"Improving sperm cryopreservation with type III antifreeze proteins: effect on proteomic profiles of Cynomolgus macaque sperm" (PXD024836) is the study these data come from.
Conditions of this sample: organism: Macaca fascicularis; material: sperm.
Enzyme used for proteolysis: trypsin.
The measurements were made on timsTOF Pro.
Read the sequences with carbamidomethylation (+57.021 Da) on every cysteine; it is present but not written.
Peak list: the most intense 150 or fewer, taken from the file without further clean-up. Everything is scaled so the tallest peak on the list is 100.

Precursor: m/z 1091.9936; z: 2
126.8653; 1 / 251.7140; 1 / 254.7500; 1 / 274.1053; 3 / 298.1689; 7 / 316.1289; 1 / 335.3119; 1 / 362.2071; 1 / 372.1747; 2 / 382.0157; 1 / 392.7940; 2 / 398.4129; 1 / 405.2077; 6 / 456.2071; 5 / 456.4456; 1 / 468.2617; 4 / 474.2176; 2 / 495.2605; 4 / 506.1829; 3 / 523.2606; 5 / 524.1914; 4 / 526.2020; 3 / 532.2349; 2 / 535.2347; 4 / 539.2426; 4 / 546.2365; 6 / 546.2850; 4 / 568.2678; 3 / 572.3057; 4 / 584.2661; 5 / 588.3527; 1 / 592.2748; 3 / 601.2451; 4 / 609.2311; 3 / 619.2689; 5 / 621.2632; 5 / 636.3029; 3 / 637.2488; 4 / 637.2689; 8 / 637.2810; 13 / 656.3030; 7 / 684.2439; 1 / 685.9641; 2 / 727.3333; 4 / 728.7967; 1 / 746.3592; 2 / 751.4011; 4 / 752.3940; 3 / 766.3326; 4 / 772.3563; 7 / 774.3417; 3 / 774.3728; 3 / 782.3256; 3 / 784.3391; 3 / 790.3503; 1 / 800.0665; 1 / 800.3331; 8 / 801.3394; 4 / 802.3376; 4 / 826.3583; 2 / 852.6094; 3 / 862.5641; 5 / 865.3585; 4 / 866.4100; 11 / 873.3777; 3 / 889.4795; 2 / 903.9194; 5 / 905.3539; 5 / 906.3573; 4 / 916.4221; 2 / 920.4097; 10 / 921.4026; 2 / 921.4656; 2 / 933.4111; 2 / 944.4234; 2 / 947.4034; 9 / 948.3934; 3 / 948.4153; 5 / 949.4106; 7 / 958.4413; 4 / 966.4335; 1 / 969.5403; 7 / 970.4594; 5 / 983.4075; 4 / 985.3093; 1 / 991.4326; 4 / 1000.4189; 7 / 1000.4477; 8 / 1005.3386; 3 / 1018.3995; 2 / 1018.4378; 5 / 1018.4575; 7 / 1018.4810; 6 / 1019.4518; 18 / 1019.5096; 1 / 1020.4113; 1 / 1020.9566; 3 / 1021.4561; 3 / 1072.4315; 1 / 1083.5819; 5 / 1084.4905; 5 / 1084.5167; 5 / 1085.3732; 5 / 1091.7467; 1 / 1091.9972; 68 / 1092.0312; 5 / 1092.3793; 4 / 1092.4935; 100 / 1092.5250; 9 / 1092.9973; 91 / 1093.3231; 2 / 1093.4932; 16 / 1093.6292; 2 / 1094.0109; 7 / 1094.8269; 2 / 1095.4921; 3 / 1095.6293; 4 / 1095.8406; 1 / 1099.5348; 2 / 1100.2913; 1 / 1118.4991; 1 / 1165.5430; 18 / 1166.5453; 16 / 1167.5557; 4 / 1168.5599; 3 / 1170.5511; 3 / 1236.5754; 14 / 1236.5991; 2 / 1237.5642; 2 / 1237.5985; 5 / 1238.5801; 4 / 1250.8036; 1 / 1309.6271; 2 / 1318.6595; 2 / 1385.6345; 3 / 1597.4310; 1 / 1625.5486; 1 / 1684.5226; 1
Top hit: YSESGIYFAPMADSLQEFK, very likely
Modified residues: none
Elemental formula: C100H143N21O32S
Calculated mass: 2181.9929 Da
Bond coverage: 7 of 18
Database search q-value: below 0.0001
Observed mass: 2181.973 Da
Stretches of unproven order: Y1-G5, P10-A12, S14-K19
Labelled peaks: 405.2077 -> y3-H2O, 506.1829 -> b5-H2O, 524.1914 -> b5, 619.2689 -> b6-H2O, 637.2810 -> b6, 751.4011 -> y6, 782.3256 -> b7-H2O, 800.3331 -> b7, 801.3394 -> b7 isotope, 802.3376 -> b7 2nd isotope, 866.4100 -> y7, 920.4097 -> y8-NH3, 947.4034 -> b8, 948.4153 -> b8 isotope, 958.4413 -> y17-NH3^2+, 1000.4477 -> b9-H2O, 1018.4575 -> b9, 1091.9972 -> prec^2+, 1092.4935 -> prec^2+ isotope, 1092.9973 -> prec^2+ 2nd isotope, 1093.4932 -> prec^2+ 3rd isotope, 1165.5430 -> y10, 1166.5453 -> y10 isotope, 1167.5557 -> y10 2nd isotope, 1168.5599 -> y10 3rd isotope, 1236.5991 -> y11